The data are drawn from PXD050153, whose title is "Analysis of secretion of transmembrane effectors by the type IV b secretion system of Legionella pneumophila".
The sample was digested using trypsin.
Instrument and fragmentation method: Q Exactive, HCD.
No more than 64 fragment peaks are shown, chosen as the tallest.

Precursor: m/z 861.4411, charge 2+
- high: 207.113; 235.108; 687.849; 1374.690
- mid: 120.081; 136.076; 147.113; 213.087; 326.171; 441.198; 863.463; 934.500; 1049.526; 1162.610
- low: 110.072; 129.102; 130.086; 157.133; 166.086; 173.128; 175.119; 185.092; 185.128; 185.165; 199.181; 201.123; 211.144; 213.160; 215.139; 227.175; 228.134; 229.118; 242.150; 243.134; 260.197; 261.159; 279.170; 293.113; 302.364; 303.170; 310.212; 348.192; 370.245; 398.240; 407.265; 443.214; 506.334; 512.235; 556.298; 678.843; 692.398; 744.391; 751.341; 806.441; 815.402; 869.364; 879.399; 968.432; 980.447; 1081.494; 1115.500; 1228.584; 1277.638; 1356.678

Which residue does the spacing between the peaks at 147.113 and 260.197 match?
A difference of 113.084 is observed; it matches leucine or isoleucine (L/I), residue mass 113.084.

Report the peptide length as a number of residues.
Residues: 16.

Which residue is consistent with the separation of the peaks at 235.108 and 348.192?
The gap equals 113.084 and corresponds to leucine or isoleucine (L/I), which has a residue mass of 113.084.

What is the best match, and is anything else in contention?
AYIPDLDAGNGEVFLK
Conf.: 0.99
Alternatives: none in contention

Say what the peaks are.
b2	235.108
y13	1374.690
y13++	687.849
a2	207.113
int PD	213.087
y10	1049.526
y9	934.500
y8	863.463
int PDLD	441.198
imm(Y)	136.076
y11	1162.610
imm(F)	120.081
int IPD	326.171
y1	147.113
y3	407.265
y12	1277.638
y6	692.398
y2	260.197
int PD-CO	185.092
y4	506.334
b3	348.192
int DL-CO	201.123
y1-H2O	129.102
y14++	744.391
y7	806.441
int PDLDA	512.235
y1-NH3	130.086
int DL	229.118
y13-H2O++	678.843
int IP	211.144
int FL	261.159
y13-H2O	1356.678

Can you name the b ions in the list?
b2 and b3.

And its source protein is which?
Alginate O-acetyltransferase (JBK99_06080, A0AAN5Q396), residues 430 to 445 (not unique: other genes encoding it, 3).

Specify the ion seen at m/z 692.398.
The identity of the m/z 692.398 peak is y6: the last 6 residues (GEVFLK), charge 1+.